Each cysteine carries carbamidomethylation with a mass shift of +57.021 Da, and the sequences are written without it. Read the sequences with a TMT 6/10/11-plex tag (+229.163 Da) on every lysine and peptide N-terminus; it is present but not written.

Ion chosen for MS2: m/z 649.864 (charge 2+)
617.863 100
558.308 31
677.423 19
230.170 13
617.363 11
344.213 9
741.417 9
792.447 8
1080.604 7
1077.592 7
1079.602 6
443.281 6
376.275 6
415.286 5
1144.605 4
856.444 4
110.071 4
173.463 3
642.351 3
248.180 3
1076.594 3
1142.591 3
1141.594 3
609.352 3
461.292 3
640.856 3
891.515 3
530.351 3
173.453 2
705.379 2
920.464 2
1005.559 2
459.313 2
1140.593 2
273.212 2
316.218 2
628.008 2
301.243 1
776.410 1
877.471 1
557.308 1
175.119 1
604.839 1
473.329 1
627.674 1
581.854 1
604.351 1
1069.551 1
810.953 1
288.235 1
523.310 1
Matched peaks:
| m/z | ion |
|---|---|
| 376.275 | y1 +K |
| 523.310 | y2 +M[Oxidation] |
| 741.417 | y4 +FA |
| 856.444 | y5 +N[Deamidated] |
| 344.213 | b1 +N |
| 443.281 | b2 +V |
| 558.308 | b3 +N[Deamidated] |
| 705.379 | b4 +F |
| 776.410 | b5 +A |
| 459.313 | y2-CH4SO |
| 530.351 | y3-CH4SO |
| 677.423 | y4-CH4SO |
| 792.447 | y5-CH4SO |
| 891.515 | y6-CH4SO |
| 316.218 | a1 |
| 415.286 | a2 |
| 617.863 | precursor-CH4SO(2+) |
| 640.856 | precursor-H2O(2+) |
| 230.170 | cleaved tag |
ID: NVN[Deamidated]FAM[Oxidation]K
Assignment confidence: 0.99
Formula: C52[13C]8H97N11[15N]2O16S
Theoretical neutral mass: 1297.7106 Da
Backbone bonds with an ion: 6 of 6
Source protein: A-kinase anchor protein 3 (AKAP3, O75969)
Location: 419-425

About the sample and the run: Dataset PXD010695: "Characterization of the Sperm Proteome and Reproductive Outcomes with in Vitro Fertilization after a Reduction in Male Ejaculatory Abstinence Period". Sample: Homo sapiens. Sample conditions: material: sperm from semen; clinical group: normal. The protease used was trypsin. Fragmentation: HCD; instrument: Orbitrap Fusion.